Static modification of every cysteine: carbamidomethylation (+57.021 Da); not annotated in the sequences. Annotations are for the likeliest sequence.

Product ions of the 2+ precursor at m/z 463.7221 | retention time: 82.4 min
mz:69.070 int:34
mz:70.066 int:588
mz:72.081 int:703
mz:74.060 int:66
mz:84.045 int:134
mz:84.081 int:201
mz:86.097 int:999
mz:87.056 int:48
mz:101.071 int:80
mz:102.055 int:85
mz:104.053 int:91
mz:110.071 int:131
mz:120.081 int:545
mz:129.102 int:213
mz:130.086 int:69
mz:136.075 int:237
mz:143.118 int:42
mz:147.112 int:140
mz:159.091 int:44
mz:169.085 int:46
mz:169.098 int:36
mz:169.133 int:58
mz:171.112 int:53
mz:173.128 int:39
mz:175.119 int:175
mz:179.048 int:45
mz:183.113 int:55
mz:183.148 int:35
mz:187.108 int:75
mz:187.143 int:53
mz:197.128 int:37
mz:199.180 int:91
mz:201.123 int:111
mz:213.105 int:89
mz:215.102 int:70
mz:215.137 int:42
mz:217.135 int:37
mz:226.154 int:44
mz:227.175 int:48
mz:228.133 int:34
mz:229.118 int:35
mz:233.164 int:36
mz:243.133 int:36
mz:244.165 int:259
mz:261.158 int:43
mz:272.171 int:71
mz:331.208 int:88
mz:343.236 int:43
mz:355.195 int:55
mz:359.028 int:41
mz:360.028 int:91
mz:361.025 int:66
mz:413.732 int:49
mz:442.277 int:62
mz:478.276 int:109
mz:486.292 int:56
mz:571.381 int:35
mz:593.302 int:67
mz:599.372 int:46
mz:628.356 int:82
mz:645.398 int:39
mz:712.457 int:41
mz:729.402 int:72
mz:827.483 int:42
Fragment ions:
- 72.081: immonium V
- 84.045: immonium E-18
- 102.055: a1
- 120.081: immonium F
- 175.119: y1
- 331.208: y3
- 478.276: y4
- 593.302: y5
ID: EGFDFGVR (confidence 95%)
Molecular formula: C42H59N11O13 | Mass error: +0.3 ppm | Matched intensity: 26% | Bonds covered: 4 of 7 | Observed mass: 925.430 Da
Further peaks fit a co-eluting peptide: VDLILEPK, charge 2, m/z 463.78; its peaks: y1 147.112, b2 215.102, y2 244.165, y4 486.292, y5 599.372, y6 712.457, y7 827.483

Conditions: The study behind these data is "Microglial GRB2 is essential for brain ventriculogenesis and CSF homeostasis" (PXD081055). Organism(s): Mus musculus. Sample details: material: whole brain; genotype: wild type (Grb2 fl/fl control). The protease used was trypsin. These are HCD spectra acquired on Q Exactive Plus.